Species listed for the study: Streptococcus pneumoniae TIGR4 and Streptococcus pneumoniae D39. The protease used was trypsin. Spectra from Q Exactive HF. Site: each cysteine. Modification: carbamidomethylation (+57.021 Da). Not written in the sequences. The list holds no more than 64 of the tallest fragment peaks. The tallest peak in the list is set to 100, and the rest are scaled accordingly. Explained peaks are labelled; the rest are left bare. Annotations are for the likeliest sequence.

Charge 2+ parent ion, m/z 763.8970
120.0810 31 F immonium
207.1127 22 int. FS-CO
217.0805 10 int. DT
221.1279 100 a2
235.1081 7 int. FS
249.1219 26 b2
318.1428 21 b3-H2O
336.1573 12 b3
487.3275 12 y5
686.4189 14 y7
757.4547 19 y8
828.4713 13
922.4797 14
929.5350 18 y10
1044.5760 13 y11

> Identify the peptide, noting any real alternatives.
- TFSFDTAAAQGAVIK (very strong)